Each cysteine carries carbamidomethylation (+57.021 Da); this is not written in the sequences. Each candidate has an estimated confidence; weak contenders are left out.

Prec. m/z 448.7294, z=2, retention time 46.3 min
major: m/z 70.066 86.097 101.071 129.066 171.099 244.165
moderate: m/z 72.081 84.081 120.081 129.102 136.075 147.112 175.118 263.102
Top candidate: GADFYVPK, probability 90%
Calculated monoisotopic mass: 895.4440 Da | Precursor mass error: +0.3 ppm | Intensity explained: 80% | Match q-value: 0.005
What each peak is: 147.112 [y1 +K]; 244.165 [y2 +P]; 129.066 [b2 +GA]; 129.102 [y1-H2O]; 101.071 [a2]; 263.102 [internal DF]; 70.066 [P immonium]; 72.081 [V immonium]; 84.081 [K-NH3 immonium]; 120.081 [F immonium]; 136.075 [Y immonium]

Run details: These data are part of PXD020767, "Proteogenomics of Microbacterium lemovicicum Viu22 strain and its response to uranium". Material from Microbacterium sp. LEw-1055 was analysed. Conditions of this sample: strain: Viu22. The proteins underwent trypsin digestion. Mass spectrometer: Q Exactive HF.